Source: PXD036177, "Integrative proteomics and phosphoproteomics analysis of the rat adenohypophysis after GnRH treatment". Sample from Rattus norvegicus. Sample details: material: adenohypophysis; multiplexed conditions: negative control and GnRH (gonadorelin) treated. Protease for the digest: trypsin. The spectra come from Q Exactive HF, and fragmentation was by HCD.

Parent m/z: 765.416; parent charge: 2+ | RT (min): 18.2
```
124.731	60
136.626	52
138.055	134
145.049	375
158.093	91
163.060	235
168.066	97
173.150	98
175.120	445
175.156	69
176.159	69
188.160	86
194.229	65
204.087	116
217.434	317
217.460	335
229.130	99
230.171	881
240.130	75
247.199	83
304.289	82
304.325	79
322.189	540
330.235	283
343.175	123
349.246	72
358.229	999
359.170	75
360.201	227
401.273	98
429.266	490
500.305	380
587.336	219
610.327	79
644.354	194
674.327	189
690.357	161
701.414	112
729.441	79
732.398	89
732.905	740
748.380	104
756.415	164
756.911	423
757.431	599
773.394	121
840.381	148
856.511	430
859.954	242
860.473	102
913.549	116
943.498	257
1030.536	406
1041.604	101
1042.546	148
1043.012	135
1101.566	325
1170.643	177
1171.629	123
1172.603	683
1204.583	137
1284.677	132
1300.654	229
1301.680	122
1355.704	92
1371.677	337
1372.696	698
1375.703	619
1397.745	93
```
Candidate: (tmt)-QAASGLVGQENAR 0.99
Modifications: a TMT 6/10/11-plex tag on the N-terminus
Monoisotopic mass: 1528.8161 Da
Explained intensity: 49%
Bonds covered: 11 of 12
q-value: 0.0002
Protein match: RuvB-like 1 (Ruvbl1, P60123)
Position in protein: 34-46
Interpreted peaks: y1 175.120; y3 360.201; y6 674.327; y7 773.394; y9 943.498; y10 1030.536; y11 1101.566; y12 1172.603; b1 358.229; b2 429.266; b3 500.305; b4 587.336; b5 644.354; b7 856.511; b9 1041.604; b10 1170.643; b11 1284.677; b12 1355.704; y1-NH3 158.093; y2-NH3 229.130; y3-NH3 343.175; a1 330.235; a2 401.273; prec-H2O++ 756.415; prec-NH3++ 756.911; intact tag 230.171